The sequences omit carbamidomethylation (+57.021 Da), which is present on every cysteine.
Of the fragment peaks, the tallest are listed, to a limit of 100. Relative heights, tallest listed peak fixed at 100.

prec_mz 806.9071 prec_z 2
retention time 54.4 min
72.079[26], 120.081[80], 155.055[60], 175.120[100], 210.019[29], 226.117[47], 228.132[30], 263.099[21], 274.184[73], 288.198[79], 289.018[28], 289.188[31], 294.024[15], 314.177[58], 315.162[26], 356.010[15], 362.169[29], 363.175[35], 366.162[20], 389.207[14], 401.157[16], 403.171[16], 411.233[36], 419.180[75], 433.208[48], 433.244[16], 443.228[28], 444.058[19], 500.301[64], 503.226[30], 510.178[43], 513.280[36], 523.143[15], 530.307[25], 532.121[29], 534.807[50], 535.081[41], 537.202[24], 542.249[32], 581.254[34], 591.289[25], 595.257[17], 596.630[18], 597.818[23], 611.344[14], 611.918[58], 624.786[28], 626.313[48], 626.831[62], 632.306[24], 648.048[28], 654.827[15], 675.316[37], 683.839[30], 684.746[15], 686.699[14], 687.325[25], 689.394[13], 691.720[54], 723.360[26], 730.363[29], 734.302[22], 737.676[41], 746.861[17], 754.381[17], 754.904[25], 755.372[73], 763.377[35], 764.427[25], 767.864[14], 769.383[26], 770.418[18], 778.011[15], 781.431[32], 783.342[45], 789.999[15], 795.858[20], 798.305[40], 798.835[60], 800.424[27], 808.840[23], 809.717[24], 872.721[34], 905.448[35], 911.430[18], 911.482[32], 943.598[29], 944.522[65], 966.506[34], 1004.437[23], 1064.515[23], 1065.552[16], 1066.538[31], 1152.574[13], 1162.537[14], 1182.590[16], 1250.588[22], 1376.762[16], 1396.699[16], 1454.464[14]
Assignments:
y1 +R	175.120
y2 +I	288.198
y4 +QN	530.307
y8	966.506
y10 +AD	1152.574
y12^2 +DV	683.839
b3 +VFD	362.169
b10^2	542.249
y4-NH3	513.280
y9-NH3	1064.515
y12-NH3^2	675.316
b4-H2O	443.228
immonium V	72.079
immonium F	120.081
Assignment: VFDVADGEHIQNIR (very strong, 98%)
PTMs: none | Formula: C70H109N21O23 | Theoretical neutral mass: 1611.8005 Da | Precursor error: -0.5 ppm | Matched intensity: 18% | Bond coverage: 7 of 13 | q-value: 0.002 | Source protein: Sulfatase (HFX_1588, I3R4Y4) | Protein positions: 233-246 | Precursor neutral mass: 1611.800 Da

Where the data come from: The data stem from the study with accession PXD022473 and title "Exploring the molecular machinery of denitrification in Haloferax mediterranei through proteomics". Organism: Haloferax mediterranei ATCC 33500. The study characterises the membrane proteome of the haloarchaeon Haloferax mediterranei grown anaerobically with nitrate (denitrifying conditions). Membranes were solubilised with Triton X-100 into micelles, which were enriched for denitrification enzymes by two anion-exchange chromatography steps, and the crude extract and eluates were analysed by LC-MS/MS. Recorded for this sample: strain: R-4 (ATCC 33500); material: membrane fraction (detergent micelles); genotype: wild type; treatment: anaerobic with 50 mM nitrate (denitrifying); time: 6 days anaerobic incubation; medium: 20% salt water with 0.5% yeast extract; extract: Triton X-100 solubilised membrane proteins; method: reversed-phase peptide LC, positive ESI QTOF, Auto MS/MS. The protein sample was treated with trypsin for digestion. Fragmentation by CID.